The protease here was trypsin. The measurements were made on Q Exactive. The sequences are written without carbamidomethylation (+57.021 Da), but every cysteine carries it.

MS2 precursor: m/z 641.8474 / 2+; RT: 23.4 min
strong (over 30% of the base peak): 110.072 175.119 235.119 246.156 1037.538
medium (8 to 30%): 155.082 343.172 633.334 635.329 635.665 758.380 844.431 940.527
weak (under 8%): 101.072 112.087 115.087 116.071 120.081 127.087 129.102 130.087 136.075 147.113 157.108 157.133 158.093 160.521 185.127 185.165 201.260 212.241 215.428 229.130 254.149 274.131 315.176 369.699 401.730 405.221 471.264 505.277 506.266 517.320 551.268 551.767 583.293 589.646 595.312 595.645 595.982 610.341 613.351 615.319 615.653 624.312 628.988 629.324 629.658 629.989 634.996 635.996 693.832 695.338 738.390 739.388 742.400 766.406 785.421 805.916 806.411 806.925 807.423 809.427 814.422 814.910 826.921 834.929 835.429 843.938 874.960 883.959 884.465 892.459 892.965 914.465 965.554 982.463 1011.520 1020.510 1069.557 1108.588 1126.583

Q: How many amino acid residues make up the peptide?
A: Residue count: 12.

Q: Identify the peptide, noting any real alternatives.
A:
1) RGEPAVQALDAR (99%)

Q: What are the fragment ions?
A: y2 = 246.156, b10 = 1037.538, y1 = 175.119, parent-NH3^2 = 633.334, y9 = 940.527, b3 = 343.172, b10-NH3 = 1020.510, y1-NH3 = 158.093, y11 = 1126.583, imm R-NH3 = 112.087, y1-H2O = 157.108, b6 = 610.341, y2-NH3 = 229.130, b11 = 1108.588, b8 = 809.427, b7^2 = 369.699, imm Q = 101.072, b7 = 738.390, y10 = 1069.557, int AL = 185.127, int AL-CO = 157.133, a3 = 315.176, b8^2 = 405.221

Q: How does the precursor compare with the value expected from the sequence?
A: From the calculated m/z, 641.8468, an error of +1.0 ppm follows.

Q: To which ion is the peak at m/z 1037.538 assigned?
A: The peak at m/z 1037.538 is b10: the first 10 residues (RGEPAVQALD), charge 1+.